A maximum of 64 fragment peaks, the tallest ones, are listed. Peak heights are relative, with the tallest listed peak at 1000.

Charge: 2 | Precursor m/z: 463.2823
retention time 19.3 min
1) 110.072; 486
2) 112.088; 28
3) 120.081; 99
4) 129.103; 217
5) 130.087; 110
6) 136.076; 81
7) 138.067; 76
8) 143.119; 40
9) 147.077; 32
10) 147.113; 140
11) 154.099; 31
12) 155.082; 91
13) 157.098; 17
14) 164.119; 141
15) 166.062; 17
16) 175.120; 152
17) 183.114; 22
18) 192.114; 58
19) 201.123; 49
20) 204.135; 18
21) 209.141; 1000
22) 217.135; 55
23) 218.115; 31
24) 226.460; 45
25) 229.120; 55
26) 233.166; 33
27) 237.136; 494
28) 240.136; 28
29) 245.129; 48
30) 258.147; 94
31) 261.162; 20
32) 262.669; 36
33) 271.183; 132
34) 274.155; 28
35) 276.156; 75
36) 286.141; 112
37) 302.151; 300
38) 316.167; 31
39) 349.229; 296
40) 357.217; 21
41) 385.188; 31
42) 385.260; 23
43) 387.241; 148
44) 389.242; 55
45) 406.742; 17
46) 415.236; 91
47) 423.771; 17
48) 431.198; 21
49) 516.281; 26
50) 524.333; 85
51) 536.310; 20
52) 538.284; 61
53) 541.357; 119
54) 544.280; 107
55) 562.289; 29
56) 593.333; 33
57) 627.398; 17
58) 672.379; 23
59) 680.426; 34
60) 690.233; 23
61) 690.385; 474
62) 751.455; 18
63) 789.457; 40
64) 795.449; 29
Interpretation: LDGVLRPR - probable
Modified residues: none
Share of listed intensity explained: 20%
Bonds covered: 5 of 7
Protein match: Wheatwin6-c defense protein (wPR4f-c, A0A9R1IBE9)
Position in protein: 79-86
Neutral mass: 924.550 Da
Peaks accounted for: 175.120 [y1] | 541.357 [y4] | 271.183 [y4 2+] | 349.229 [y6 2+] | 406.742 [y7 2+] | 229.120 [b2] | 286.141 [b3] | 751.455 [b7] | 524.333 [y4-NH3] | 262.669 [y4-NH3 2+] | 680.426 [y6-NH3] | 795.449 [y7-NH3] | 201.123 [a2] | 258.147 [a3] | 112.088 [imm. R-NH3]
Likely interfering peptide: HVPGFIEK/2 at m/z 463.76, with 147.113 [y1] | 237.136 [b2] | 276.156 [y2] | 389.242 [y3] | 536.310 [y4] | 593.333 [y5] | 690.385 [y6] | 789.457 [y7]

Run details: Enzyme: trypsin. Ion dissociation was performed by HCD.